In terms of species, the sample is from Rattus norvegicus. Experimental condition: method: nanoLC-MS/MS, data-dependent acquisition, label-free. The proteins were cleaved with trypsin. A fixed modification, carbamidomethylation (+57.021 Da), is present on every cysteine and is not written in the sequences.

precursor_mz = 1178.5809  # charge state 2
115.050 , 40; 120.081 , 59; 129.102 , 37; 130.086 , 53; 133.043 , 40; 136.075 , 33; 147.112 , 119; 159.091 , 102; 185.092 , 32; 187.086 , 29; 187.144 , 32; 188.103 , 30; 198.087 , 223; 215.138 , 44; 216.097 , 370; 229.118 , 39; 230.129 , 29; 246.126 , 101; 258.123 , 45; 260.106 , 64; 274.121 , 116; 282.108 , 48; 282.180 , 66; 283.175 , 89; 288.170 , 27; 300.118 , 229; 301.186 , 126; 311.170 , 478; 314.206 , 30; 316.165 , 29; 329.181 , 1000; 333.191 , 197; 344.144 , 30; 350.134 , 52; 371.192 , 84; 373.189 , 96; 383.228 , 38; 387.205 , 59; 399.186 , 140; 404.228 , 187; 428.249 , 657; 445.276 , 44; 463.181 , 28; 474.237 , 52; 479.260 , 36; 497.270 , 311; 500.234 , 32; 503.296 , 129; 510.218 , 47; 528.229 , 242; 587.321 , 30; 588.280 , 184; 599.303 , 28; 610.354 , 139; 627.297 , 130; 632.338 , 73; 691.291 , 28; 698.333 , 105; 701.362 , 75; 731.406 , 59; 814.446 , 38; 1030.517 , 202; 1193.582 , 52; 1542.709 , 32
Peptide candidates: {"(carb)-ATLVCLISDFYPSDVEVAWK": "strong, 90%"}
Formula: C108H162N24O33S
Precursor error: +0.7 ppm
Intensity explained: 85%
Bond coverage: 15 of 19
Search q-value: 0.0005
Neutral mass: 2355.147 Da
Order not shown by the fragments: S8-F10, P12-D14
Fragment ions: {"147.112": "y1", "333.191": "y2", "404.228": "y3", "503.296": "y4", "632.338": "y5", "731.406": "y6", "1030.517": "y9", "1193.582": "y10", "1542.709": "y13", "115.050": "b1", "216.097": "b2", "329.181": "b3", "428.249": "b4", "588.280": "b5", "701.362": "b6", "814.446": "b7", "129.102": "y1-H2O", "130.086": "y1-NH3", "316.165": "y2-NH3", "387.205": "y3-NH3", "198.087": "b2-H2O", "311.170": "b3-H2O", "188.103": "a2", "301.186": "a3", "185.092": "int. PS", "187.144": "int. TL-CO", "215.138": "int. TL", "229.118": "int. VE", "230.129": "int. AW-CO", "246.126": "int. CL-CO", "258.123": "int. AW", "260.106": "int. VC", "274.121": "int. CL", "282.108": "int. PSD-H2O", "300.118": "int. PSD", "314.206": "int. TLV", "344.144": "int. DVE", "350.134": "int. SDF", "373.189": "int. LVC", "399.186": "int. PSDV", "463.181": "int. YPSD", "474.237": "int. TLVC", "528.229": "int. PSDVE", "627.297": "int. PSDVEV", "120.081": "immonium F", "133.043": "immonium C(cam)", "136.075": "immonium Y", "159.091": "immonium W"}